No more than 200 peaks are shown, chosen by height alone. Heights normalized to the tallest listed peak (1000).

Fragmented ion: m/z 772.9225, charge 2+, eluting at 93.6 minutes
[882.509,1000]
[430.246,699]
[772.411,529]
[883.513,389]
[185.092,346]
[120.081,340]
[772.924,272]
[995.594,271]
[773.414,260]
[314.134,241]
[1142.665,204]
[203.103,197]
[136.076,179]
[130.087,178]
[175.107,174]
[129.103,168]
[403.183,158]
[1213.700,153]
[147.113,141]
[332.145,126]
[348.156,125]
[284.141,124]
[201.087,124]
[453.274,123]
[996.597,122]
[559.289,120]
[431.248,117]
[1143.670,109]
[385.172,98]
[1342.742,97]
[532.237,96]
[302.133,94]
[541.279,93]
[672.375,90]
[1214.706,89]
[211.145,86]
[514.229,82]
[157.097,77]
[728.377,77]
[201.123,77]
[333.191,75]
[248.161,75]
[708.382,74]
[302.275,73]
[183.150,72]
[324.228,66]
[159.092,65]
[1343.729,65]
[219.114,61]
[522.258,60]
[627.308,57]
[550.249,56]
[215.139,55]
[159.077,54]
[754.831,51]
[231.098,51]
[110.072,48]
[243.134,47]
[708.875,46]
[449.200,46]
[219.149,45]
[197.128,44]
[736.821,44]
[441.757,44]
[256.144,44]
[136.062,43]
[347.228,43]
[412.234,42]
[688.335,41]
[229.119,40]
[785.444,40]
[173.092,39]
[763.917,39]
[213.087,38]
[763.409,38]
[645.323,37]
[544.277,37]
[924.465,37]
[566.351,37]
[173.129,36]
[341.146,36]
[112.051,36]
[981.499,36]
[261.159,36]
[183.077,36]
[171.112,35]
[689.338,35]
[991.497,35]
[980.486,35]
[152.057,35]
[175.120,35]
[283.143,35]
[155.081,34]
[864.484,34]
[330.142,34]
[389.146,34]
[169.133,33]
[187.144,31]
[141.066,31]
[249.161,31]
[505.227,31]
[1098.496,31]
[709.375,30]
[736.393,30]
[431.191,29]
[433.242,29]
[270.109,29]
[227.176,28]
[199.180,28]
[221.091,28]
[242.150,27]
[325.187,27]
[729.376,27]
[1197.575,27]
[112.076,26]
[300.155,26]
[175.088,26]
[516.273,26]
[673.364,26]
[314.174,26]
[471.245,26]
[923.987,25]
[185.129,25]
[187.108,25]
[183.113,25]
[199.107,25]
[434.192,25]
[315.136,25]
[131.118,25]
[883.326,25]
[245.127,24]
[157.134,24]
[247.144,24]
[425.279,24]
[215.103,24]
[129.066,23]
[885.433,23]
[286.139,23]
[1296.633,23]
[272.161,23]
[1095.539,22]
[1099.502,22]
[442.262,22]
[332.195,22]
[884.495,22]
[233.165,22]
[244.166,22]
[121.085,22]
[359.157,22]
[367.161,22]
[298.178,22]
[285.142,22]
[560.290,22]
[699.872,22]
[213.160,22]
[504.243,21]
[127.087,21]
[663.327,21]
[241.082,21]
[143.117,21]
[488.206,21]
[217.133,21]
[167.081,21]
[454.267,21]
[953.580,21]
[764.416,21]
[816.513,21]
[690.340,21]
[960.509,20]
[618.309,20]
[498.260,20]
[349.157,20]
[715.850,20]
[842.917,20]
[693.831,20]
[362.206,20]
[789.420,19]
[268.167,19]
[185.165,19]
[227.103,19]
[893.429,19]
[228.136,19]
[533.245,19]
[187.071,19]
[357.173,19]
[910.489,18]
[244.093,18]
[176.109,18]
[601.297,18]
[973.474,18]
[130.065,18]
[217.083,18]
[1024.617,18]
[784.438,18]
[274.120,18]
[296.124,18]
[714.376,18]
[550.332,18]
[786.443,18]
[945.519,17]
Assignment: TTEAFLPLLEPWK
Assignment confidence: 0.99
Chemical formula: C75H113N15O20
Theoretical neutral mass: 1543.8286 Da
Mass error: +1.2 ppm
Matched intensity: 62%
Bonds covered: 10 of 12
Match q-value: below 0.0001
Organism: Ectocarpus siliculosus
Measured neutral mass: 1543.830 Da
Order not fixed by the main ion series: P7-L8
Assigned peaks: 882.51 = y7, 430.25 = y3, 883.51 = y7 iso1, 185.09 = b2-H2O, 120.08 = imm(F), 772.92 = precursor^2, 995.59 = y8, 314.13 = b3-H2O, 1142.67 = y9, 203.10 = b2, 130.09 = y1-NH3, 175.11 = a2, 129.10 = y1-H2O, 403.18 = b4, 1213.70 = y10, 147.11 = y1, 332.15 = b3, 348.16 = EAF internal, 284.14 = PW internal, 201.09 = EA internal, 453.27 = PLLE internal, 996.60 = y8 iso1, 559.29 = y4, 431.25 = y3 iso1, 1143.67 = y9 iso1, 385.17 = b4-H2O, 1342.74 = y11, 532.24 = b5-H2O, 302.13 = TEA internal, 541.28 = y4-H2O, 672.38 = y5, 1214.71 = y10 iso1, 211.15 = LP internal, 333.19 = y2, 183.15 = LP-CO internal, 324.23 = LPL internal, 159.09 = imm(W), 219.11 = AF internal, 522.26 = a5, 550.25 = b5, 215.14 = LE-CO internal, 231.10 = TE internal, 243.13 = LE internal, 449.20 = TEAF internal, 441.76 = y7^2, 256.14 = PW-CO internal, 412.23 = y3-H2O, 173.09 = EA-CO internal, 213.09 = TE-H2O internal, 645.32 = b6-H2O, 261.16 = FL internal, 183.08 = EA-H2O internal, 433.24 = y7-NH3^2, 227.18 = LL internal, 199.18 = LL-CO internal, 199.11 = EP-CO internal, 315.14 = b3-H2O iso1, 442.26 = y7^2 iso1, 332.20 = AFL internal, 233.17 = FL-CO internal, 121.09 = imm(F) iso1, 285.14 = PW internal iso1, 560.29 = y4 iso1, 349.16 = EAF internal iso1, 227.10 = EP internal, 533.25 = b5-H2O iso1, 176.11 = a2 iso1

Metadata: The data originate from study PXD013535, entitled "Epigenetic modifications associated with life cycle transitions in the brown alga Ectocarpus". The sample is from Ectocarpus siliculosus. The sample: strain: Ec32; material: histones from isolated nuclei; extract: acid-extracted histones, SDS-PAGE gel band, protease digest. The protease used was trypsin. The instrument was Q Exactive HF-X, and the fragmentation method was HCD.